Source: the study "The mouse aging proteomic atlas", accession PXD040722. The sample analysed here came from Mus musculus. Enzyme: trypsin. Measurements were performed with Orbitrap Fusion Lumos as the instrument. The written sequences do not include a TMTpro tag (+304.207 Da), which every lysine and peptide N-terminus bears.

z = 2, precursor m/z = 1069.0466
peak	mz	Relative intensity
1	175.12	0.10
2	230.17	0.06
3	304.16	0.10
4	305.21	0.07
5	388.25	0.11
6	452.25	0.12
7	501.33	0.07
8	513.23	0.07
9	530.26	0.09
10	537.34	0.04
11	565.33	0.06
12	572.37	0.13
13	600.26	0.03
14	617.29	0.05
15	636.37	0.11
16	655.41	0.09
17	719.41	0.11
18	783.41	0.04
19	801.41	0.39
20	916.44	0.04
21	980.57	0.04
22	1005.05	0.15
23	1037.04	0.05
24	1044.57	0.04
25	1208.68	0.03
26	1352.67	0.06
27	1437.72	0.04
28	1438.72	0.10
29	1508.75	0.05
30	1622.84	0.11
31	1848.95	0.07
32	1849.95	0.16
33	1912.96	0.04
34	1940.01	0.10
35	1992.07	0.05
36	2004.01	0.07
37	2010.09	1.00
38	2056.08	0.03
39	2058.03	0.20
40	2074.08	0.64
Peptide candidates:
1) M(ox)LAM(ox)PLDLDALSPEER - confident, 99%
Elemental formula: C85[13C]7H154N20[15N]2O31S2; Calculated monoisotopic mass: 2136.0767 Da; Precursor mass error: +0.9 ppm; Bond coverage: 10 of 15; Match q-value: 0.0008; Protein match: Large ribosomal subunit protein mL55 (Mrpl55, Q9CZ83); Observed mass: 2136.079 Da; Order taken from the database: P5-L8, A10-L11, P13-E14
Annotated peaks:
175.12,y1
304.16,y2
530.26,y4
617.29,y5
801.41,y7
916.44,y8
452.25,b1
565.33,b2
636.37,b3
783.41,b4
513.23,y4-NH3
600.26,y5-NH3
1437.72,y13-CH4SO
1508.75,y14-CH4SO
501.33,b2-CH4SO
572.37,b3-CH4SO
719.41,b4-CH4SO
1044.57,b7-CH4SO
537.34,a2
1037.04,precursor-CH4SO^2
305.21,cleaved tag